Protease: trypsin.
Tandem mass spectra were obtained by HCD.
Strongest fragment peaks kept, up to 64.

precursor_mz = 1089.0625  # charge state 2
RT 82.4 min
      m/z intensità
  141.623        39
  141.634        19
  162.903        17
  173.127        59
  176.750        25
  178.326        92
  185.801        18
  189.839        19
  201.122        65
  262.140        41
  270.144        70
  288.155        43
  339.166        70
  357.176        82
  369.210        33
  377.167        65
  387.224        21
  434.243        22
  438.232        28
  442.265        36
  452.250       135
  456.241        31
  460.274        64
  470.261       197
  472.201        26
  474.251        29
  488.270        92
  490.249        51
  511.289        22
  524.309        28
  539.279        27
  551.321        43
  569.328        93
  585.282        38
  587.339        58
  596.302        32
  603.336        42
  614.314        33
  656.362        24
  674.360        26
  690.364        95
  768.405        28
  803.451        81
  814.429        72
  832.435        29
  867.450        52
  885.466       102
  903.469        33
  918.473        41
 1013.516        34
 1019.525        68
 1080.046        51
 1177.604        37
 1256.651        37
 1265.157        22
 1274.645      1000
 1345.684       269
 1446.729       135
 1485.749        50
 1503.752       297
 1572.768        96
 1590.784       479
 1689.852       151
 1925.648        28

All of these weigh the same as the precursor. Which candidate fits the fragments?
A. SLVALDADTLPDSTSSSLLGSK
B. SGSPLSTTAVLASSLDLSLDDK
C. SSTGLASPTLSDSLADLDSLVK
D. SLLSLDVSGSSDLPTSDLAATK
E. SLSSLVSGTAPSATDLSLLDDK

SLSSLVSGTAPSATDLSLLDDK, labeled E.

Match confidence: confident
Fragment assignments:
173.13 a2
201.12 b2
262.14 y2
270.14 b3-18
288.16 b3
357.18 b4-18
377.17 y3
387.22 internal-SSLV
460.27 a5
470.26 b5-18
472.20 internal-PSATD
488.27 b5
490.25 y4
569.33 b6-18
587.34 b6
603.34 y5
656.36 b7-18
690.36 y6
803.45 y7
814.43 b9-18
832.44 b9
885.47 b10-18
903.47 b10
918.47 y8
1019.53 y9
1080.05 precursor-18^2+
1177.60 y11
1274.65 y12
1345.68 y13
1446.73 y14
1485.75 y15-18
1503.75 y15
1572.77 y16-18
1590.78 y16
1689.85 y17